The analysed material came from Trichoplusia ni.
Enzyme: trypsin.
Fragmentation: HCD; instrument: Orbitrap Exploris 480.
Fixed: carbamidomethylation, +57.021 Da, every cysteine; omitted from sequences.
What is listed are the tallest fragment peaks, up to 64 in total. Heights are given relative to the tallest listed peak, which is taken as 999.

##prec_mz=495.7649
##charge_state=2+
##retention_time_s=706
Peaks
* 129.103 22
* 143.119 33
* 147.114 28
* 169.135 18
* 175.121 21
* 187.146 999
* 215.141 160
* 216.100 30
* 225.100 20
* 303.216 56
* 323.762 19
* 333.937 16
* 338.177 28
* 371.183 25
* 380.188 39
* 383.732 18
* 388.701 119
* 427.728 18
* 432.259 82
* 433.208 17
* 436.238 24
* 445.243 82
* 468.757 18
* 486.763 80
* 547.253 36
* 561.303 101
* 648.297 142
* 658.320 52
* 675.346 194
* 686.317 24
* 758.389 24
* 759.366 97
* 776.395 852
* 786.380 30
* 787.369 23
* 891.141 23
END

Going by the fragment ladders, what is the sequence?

The precursor at m/z 495.7649 with charge 2+ has a neutral mass of 989.515 Da.

y ladder (C-terminus first), start = water + proton (19.018):
y1 147.114: +128.096 = K
y2 303.216: +156.102 = R
y3 432.259: +129.043 = E
y4 561.303: +129.044 = E
y5 675.346: +114.043 = N
y6 776.395: +101.049 = T
From the final y ion to the whole peptide (MH+): 214.13 = possibly L/I + T

Reading, N- to C-terminus: [214.13 Da]TNEERK (unresolved stretches are given as masses).

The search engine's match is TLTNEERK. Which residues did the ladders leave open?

TL accounts for the 214.13 gap (calc. 214.132).
Its calculated mass is 989.514 Da, and the precursor gives 989.515.

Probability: 99%
Assigned peaks:
187.146 → a_2
776.395 → y_6
675.346 → y_5
215.141 → b_2
388.701 → y_6(2+)
561.303 → y_4
759.366 → y_6-NH3
445.243 → y_7(2+)
432.259 → y_3
486.763 → parent-H2O(2+)
303.216 → y_2
658.320 → y_5-NH3
380.188 → y_6-NH3(2+)
216.100 → internal TN
338.177 → y_5(2+)
147.114 → y_1
758.389 → y_6-H2O
436.238 → y_7-H2O(2+)
129.103 → y_1-H2O